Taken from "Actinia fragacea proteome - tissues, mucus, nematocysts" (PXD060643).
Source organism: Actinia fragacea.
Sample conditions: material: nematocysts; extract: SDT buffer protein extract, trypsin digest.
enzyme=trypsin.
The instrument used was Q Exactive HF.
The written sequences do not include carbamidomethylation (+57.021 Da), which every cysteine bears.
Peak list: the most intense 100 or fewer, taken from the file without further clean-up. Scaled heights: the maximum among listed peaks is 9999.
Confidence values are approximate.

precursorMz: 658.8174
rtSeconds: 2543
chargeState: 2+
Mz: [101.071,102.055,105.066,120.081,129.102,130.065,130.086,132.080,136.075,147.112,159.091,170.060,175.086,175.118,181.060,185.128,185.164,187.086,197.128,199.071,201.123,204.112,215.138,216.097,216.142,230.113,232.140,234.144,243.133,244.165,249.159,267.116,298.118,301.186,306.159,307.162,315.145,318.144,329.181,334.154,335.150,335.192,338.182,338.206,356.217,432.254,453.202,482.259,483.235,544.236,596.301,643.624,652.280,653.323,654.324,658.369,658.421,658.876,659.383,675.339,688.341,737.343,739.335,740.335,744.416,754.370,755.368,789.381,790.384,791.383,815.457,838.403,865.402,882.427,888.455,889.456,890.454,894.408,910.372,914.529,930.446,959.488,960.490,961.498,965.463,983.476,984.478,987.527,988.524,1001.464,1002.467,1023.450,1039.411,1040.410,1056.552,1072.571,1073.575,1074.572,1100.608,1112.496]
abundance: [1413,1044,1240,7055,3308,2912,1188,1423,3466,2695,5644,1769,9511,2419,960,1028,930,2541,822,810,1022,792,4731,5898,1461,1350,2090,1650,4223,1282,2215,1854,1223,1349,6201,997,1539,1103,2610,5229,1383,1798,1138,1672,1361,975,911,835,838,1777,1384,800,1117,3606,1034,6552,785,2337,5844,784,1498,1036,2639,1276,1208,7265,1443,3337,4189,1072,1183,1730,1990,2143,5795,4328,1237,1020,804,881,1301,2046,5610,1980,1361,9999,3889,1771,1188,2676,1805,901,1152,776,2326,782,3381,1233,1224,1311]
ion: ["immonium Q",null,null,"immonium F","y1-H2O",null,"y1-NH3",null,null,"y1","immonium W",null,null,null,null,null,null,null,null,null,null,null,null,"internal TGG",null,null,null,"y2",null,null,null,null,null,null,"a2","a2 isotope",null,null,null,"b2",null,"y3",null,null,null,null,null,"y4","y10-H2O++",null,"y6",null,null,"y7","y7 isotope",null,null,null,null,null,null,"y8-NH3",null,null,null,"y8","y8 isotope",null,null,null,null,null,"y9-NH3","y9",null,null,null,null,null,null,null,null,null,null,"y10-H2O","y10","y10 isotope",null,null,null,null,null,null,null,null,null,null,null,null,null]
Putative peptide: FWTQTGGGFTSK
Conf.: confident
PTMs: none | Explained intensity: 35% | Backbone bonds with an ion: 9 of 11 | Source protein: Echinoderm microtubule-associated protein-like 6 (LOC116305603, A0A6P8IWD2) | Measured neutral mass: 1315.620 Da | Order not shown by the fragments: F1-W2